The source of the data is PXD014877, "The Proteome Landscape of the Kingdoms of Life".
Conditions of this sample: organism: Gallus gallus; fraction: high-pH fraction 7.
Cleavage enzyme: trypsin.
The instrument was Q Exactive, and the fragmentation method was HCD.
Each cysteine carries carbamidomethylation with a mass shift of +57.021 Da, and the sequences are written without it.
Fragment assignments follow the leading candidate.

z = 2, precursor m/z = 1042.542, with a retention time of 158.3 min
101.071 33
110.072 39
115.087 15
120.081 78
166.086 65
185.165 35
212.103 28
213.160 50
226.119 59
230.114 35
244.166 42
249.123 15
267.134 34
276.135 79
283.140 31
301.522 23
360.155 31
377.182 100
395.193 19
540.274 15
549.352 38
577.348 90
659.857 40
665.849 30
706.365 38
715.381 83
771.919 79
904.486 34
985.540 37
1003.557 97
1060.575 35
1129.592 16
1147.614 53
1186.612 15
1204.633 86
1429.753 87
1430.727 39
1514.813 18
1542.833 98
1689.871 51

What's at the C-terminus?
Phenylalanine, i.e. F.

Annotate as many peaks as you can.
166.086  y(1)
267.134  y(2)
395.193  y(3)
213.160  b(2)
577.348  b(5)
904.486  b(8)
1003.557  b(9)
1060.575  b(10)
1147.614  b(11)
1204.633  b(12)
1429.753  b(14)
715.381  b(14) 2+
1542.833  b(15)
771.919  b(15) 2+
249.123  y(2)-H2O
377.182  y(3)-H2O
985.540  b(9)-H2O
1129.592  b(11)-H2O
1186.612  b(12)-H2O
706.365  b(14)-H2O 2+
185.165  a(2)
549.352  a(5)
212.103  int. QT-H2O
226.119  int. PQ
230.114  int. QT
276.135  int. FQ
283.140  int. GPQ
101.071  Imm-Q
110.072  Imm-H
120.081  Imm-F

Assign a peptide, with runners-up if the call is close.
VIVQHPETVGSGPQLFQTF (prob. 99%)

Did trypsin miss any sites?
The peptide contains none.

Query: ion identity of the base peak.
That's y(3)-H2O at m/z 377.182, in other words the last 3 residues (QTF), charge 1+ after loss of water.

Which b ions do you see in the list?
b2, b5, b8, b9, b10, b11, b12, b14 and b15.

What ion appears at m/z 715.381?
The ion observed at m/z 715.381 is b(14) 2+. It represents the first 14 residues (VIVQHPETVGSGPQ), charge 2+.